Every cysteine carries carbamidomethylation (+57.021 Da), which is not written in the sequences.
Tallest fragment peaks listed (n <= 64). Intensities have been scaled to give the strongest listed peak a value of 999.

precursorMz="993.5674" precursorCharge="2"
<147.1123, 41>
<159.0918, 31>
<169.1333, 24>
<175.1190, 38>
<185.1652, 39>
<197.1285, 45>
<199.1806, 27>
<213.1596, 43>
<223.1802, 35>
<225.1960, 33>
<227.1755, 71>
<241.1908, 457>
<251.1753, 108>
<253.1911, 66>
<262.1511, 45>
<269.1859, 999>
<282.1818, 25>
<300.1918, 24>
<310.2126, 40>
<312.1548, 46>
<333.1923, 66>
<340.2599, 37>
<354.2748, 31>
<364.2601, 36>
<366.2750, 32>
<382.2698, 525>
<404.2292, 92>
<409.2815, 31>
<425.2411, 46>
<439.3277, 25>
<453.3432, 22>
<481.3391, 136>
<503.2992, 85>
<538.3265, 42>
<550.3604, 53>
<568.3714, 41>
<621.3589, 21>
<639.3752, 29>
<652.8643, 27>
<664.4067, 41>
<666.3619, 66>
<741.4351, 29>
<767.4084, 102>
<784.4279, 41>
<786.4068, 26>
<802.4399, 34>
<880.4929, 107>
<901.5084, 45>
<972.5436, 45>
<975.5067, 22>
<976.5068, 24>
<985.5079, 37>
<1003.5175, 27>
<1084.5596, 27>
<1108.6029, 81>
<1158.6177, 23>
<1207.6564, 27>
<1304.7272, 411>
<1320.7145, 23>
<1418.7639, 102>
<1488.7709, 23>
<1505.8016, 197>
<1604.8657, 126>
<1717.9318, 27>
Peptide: [Acetyl]-LLIVSNPVDILTYVAWK 85%
PTMs: acetylation on the N-terminus | Formula: C96H152N20O25 | Precursor error: -1.8 ppm | Bonds covered: 13 of 16 | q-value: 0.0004 | Measured neutral mass: 1985.120 Da
Identified fragments:
  147.11 y1
  159.09 imm(W)
  169.13 internal-PV-CO
  185.17 internal-IV-CO
  197.13 internal-PV
  199.18 internal-LI-CO
  213.16 internal-IV
  227.18 internal-LI
  241.19 a2
  251.18 b2-H2O
  269.19 b2
  282.18 internal-IVS-H2O
  300.19 internal-IVS
  312.15 internal-PVD
  333.19 y2
  354.27 a3
  364.26 b3-H2O
  382.27 b3
  404.23 y3
  425.24 internal-PVDI
  453.34 a4
  481.34 b4
  503.30 y4
  538.33 internal-PVDIL
  550.36 b5-H2O
  568.37 b5
  639.38 internal-PVDILT
  652.86 y11²⁺
  664.41 b6-H2O
  666.36 y5
  767.41 y6
  880.49 y7
  1108.60 y9
  1304.73 y11
  1418.76 y12
  1488.77 y13-NH3
  1505.80 y13
  1604.87 y14

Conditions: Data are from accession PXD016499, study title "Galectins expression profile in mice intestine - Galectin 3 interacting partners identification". The material is from Mus musculus. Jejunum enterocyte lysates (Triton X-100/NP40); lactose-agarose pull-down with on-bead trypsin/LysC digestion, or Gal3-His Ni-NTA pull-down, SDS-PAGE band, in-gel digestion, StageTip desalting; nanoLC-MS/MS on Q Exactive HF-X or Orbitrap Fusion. Sample details: strain: C57BL/6; material: jejunum enterocytes. Enzymatic digestion was performed using trypsin. Peptide fragmentation: HCD.